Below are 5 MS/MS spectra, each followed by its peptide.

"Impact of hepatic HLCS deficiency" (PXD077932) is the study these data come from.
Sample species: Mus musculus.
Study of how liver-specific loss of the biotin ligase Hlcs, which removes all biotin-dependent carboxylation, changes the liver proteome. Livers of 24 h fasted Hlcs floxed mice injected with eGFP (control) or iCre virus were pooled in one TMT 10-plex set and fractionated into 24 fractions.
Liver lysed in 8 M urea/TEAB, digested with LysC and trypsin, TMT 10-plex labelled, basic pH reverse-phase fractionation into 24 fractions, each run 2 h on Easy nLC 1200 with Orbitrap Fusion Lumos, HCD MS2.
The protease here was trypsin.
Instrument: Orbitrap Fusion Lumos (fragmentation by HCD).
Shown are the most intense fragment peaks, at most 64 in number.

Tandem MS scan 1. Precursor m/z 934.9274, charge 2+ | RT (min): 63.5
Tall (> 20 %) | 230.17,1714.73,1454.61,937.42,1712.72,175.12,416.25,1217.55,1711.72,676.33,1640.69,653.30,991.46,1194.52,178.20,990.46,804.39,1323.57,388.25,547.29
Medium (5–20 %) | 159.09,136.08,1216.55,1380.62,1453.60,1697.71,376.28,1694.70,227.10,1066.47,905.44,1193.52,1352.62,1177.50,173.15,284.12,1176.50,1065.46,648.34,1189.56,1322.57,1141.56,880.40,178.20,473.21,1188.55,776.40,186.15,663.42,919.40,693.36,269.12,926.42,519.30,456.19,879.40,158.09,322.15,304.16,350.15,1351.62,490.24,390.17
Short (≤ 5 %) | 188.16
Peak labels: 175.12 y_1; 304.16 y_2; 490.24 y_3; 653.30 y_4; 879.40 y_6; 1065.46 y_8; 1193.52 y_9; 1322.57 y_10; 1453.60 y_11; 416.25 b_1; 547.29 b_2; 676.33 b_3; 804.39 b_4; 990.46 b_6; 1216.55 b_8; 158.09 y_1-NH3; 473.21 y_3-NH3; 919.40 y_7-NH3; 1176.50 y_9-NH3; 388.25 a_1; 519.30 a_2; 648.34 a_3; 776.40 a_4; 1188.55 a_8; 284.12 int. EGP; 390.17 int. PEY; 136.08 imm(Y); 159.09 imm(W); 230.17 tag ion; 991.46 b_6 iso1; 1066.47 y_8 iso1; 1177.50 y_9-NH3 iso1; 1189.56 a_8 iso1
Assignment: (+229.16)-WMEQEGPEYWER, 99%
Mods: a TMT 6/10/11-plex tag on the N-terminus
Molecular formula: C82[13C]4H118N19[15N]O25S
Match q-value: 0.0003
Residues whose order the peaks leave open: E5-G6, P7-E8

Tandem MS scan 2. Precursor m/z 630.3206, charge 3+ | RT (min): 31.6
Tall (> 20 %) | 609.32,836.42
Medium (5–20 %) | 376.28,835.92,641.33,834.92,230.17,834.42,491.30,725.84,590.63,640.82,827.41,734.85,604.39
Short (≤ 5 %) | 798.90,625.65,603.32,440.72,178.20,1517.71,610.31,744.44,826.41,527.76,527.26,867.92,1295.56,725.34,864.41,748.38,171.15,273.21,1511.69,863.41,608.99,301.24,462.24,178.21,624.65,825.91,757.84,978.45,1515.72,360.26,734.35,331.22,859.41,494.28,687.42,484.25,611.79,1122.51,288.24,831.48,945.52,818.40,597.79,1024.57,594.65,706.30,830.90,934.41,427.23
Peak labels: 376.28 y_1; 491.30 y_2; 604.39 y_3; 640.82 y_9++; 331.22 b_1; 494.28 b_2; 440.72 b_5++; 687.42 y_4-CH4SO; 744.44 y_5-CH4SO; 831.48 y_6-CH4SO; 945.52 y_7-CH4SO; 748.38 b_4-NH3; 863.41 b_5-NH3; 608.99 parent-CH4SO+++; 624.65 parent-NH3+++; 230.17 tag ion; 864.41 b_5-NH3 iso1
Assignment: (+229.16)-TYDRDNSGM(+15.99)IDK(+229.16), 90%
Mods: a TMT 6/10/11-plex tag on the N-terminus, oxidation on M9 and a TMT 6/10/11-plex tag on K12
Molecular formula: C73[13C]8H131N19[15N]2O28S
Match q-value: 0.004
Residues whose order the peaks leave open: R4-D5, N6-M9

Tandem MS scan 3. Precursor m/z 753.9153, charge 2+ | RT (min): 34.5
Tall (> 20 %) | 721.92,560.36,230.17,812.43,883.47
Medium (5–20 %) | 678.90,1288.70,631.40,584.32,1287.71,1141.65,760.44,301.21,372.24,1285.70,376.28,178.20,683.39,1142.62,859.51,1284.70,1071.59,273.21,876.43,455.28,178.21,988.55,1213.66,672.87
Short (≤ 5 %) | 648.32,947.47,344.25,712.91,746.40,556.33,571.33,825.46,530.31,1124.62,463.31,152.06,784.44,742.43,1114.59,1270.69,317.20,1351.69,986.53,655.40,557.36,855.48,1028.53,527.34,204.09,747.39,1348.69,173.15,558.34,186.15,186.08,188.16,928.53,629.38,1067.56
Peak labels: 376.28 y_1; 463.31 y_2; 560.36 y_3; 631.40 y_4; 760.44 y_5; 859.51 y_6; 988.55 y_7; 301.21 b_1; 372.24 b_2; 648.32 b_4; 747.39 b_5; 876.43 b_6; 947.47 b_7; 742.43 y_5-H2O; 1071.59 y_8-CH4SO; 1142.62 y_9-CH4SO; 455.28 b_3-CH4SO; 584.32 b_4-CH4SO; 683.39 b_5-CH4SO; 812.43 b_6-CH4SO; 883.47 b_7-CH4SO; 1067.56 b_9-CH4SO; 273.21 a_1; 344.25 a_2; 721.92 parent-CH4SO++; 230.17 tag ion
Assignment: (+229.16)-AAM(+15.99)EVEAPSK(+229.16), 99%
Mods: a TMT 6/10/11-plex tag on the N-terminus, oxidation on M3 and a TMT 6/10/11-plex tag on K10
Molecular formula: C59[13C]8H113N13[15N]2O21S
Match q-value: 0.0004
Residues whose order the peaks leave open: none

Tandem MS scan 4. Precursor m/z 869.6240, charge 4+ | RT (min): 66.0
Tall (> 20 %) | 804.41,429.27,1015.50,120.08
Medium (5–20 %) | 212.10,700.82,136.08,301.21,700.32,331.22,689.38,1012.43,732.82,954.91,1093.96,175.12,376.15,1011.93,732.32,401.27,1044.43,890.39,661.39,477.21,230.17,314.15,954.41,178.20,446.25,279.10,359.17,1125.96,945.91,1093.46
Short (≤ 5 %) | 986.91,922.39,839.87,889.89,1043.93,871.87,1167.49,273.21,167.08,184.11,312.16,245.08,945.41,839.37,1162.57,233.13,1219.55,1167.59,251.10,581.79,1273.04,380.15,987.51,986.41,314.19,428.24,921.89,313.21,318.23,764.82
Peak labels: 175.12 y_1; 331.22 y_2; 446.25 y_3; 301.21 b_1; 429.27 b_2; 689.38 b_4; 804.41 b_5; 1015.50 b_7; 1162.57 b_8; 313.21 y_2-H2O; 314.19 y_2-NH3; 428.24 y_3-H2O; 273.21 a_1; 401.27 a_2; 661.39 a_4; 987.51 a_7; 184.11 int. PN-CO; 212.10 int. PN; 245.08 int. DE; 251.10 int. YD-CO; 279.10 int. YD; 359.17 int. PNF; 376.15 int. PYD; 380.15 int. TYD; 120.08 imm(F); 136.08 imm(Y); 230.17 tag ion
Assignment: (+229.16)-AQPYDPNFYDETYDYGGFTM(+15.99)M(+15.99)FDDRR, 90%
Mods: a TMT 6/10/11-plex tag on the N-terminus, oxidation on M20 and oxidation on M21
Molecular formula: C152[13C]4H212N35[15N]O51S2
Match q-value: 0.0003
Residues whose order the peaks leave open: P3-Y4, P6-N7, Y9-D23

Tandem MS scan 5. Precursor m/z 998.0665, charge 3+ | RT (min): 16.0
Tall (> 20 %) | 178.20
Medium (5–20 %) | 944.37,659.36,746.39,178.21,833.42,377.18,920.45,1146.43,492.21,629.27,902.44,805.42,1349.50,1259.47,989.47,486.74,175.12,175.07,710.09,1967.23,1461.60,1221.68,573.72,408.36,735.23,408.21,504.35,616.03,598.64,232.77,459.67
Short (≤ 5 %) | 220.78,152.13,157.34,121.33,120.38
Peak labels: 175.12 y_1; 377.18 y_3; 492.21 y_4; 629.27 y_5; 944.37 y_8; 1146.43 y_10; 573.72 y_10++; 659.36 b_4; 746.39 b_5; 833.42 b_6; 920.45 b_7; 902.44 b_7-H2O; 989.47 b_8-H2O; 805.42 a_6
Assignment: (+229.16)-VTNDSSSSSSSSSSDSDSDGEEHDSDR, 90%
Mods: a TMT 6/10/11-plex tag on the N-terminus
Molecular formula: C108[13C]4H175N34[15N]O61
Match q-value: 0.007
Residues whose order the peaks leave open: V1-D4, S8-D17, S18-D19, G20-E22, S25-D26